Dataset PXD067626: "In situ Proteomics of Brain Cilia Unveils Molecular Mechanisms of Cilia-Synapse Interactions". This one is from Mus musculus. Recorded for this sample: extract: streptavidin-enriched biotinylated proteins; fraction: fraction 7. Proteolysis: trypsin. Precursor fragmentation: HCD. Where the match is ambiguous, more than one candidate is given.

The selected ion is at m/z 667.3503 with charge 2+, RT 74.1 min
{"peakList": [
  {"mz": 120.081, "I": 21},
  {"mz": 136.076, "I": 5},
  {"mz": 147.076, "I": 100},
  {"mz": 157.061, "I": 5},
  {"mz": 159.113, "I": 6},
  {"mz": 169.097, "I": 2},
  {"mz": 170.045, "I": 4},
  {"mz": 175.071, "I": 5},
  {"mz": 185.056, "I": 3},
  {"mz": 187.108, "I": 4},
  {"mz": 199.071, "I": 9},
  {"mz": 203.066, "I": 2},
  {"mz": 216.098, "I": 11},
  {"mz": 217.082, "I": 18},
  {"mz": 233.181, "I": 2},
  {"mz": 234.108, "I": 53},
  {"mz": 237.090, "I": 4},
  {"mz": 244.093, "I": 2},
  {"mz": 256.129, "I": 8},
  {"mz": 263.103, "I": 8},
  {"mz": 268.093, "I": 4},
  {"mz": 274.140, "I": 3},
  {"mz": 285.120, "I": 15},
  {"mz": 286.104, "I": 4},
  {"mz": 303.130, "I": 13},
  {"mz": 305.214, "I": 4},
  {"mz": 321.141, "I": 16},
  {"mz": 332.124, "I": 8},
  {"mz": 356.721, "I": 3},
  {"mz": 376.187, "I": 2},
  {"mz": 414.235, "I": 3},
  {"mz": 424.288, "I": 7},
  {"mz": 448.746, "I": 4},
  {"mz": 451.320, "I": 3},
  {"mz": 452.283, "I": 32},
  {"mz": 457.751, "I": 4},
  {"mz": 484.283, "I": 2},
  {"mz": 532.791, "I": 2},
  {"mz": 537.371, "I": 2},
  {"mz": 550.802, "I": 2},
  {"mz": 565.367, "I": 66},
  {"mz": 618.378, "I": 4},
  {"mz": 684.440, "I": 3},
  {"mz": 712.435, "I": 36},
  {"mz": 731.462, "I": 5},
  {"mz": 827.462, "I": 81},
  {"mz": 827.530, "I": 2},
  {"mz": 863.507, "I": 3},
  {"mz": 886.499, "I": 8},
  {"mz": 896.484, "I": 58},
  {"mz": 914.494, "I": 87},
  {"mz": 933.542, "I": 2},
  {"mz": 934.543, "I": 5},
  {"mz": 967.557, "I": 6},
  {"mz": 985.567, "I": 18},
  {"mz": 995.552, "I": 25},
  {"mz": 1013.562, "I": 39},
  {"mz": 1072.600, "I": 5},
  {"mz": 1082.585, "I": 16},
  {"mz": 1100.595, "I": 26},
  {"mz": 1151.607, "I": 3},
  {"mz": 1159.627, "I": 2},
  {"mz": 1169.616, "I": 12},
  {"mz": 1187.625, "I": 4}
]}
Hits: {"(tmtpro)-FLFDSVSSQ": 0.99}
Modifications: a TMTpro tag on the N-terminus | Elemental formula: C55[13C]7H93N11[15N]2O19 | Neutral mass: 1332.686 Da | Order not fixed by the main ion series: none
Peak identities:
147.076 → y1
234.108 → y2
321.141 → y3
452.283 → b1
565.367 → b2
712.435 → b3
827.462 → b4
914.494 → b5
1013.562 → b6
1100.595 → b7
1187.625 → b8
216.098 → y2-H2O
217.082 → y2-NH3
303.130 → y3-H2O
896.484 → b5-H2O
995.552 → b6-H2O
1082.585 → b7-H2O
1169.616 → b8-H2O
424.288 → a1
537.371 → a2
684.440 → a3
886.499 → a5
985.567 → a6
1072.600 → a7
1159.627 → a8
157.061 → int(SS-H2O)
159.113 → int(SV-CO)
169.097 → int(SV-H2O)
175.071 → int(SS)
185.056 → int(DS-H2O)
187.108 → int(SV)
203.066 → int(DS)
256.129 → int(SVS-H2O)
263.103 → int(FD)
274.140 → int(SVS)
376.187 → int(LFD)
120.081 → F immonium
305.214 → tag ion